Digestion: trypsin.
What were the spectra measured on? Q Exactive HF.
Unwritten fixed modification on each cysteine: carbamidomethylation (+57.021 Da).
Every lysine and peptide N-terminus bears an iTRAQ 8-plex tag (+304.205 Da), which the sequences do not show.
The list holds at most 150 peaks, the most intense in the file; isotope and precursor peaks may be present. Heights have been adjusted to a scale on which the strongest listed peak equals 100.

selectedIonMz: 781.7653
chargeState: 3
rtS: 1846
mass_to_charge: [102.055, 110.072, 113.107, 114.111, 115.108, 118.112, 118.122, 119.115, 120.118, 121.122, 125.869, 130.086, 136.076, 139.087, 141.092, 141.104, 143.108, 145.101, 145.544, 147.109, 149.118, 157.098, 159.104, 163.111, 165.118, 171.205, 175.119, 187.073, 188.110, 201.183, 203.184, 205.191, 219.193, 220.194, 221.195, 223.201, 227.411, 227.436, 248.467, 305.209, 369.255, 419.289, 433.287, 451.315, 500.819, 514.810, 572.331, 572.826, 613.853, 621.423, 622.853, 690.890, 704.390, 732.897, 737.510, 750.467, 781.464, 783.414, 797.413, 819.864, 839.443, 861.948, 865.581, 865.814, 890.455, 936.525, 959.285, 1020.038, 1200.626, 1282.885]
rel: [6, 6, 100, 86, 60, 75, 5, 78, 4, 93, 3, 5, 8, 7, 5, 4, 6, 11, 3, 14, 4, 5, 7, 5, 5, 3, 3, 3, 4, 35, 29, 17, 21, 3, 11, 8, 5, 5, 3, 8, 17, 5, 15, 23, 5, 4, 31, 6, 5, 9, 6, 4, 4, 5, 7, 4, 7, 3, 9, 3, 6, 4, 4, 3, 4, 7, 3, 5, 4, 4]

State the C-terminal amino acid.
That is lysine (K).

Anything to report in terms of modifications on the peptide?
No modifications to list.

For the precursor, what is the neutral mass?
2342.274 Da, calculated as (m/z − 1.00728) × 3.

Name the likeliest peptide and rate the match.
KQYDTYGEEGLK, probability 0.99

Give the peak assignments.
Imm-E 102.055; reporter ion 113.107; reporter ion 114.111; reporter ion 115.108; reporter ion 118.112; reporter ion 118.122; reporter ion 119.115; reporter ion 120.118; reporter ion 121.122; Imm-Y 136.076; cleaved tag 305.209; b1^2 369.255; b2^2 433.287; y1 451.315; b3^2 514.810; b4^2 572.331; b5-H2O^2 613.853; y3 621.423; b5^2 622.853; b6^2 704.390; b7^2 732.897; b1 737.510; y4 750.467; b8^2 797.413; b9^2 861.948; b2 865.581; b10^2 890.455; y6 936.525; y8 1200.626

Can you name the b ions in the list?
b1, b2, b3, b4, b5, b6, b7, b8, b9 and b10.

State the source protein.
DnaJ homolog subfamily B member 11 (A0A8C2QXL9), residues 84 to 95; the same sequence is also encoded elsewhere (other genes: 1).

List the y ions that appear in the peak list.
y1, y3, y4, y6 and y8.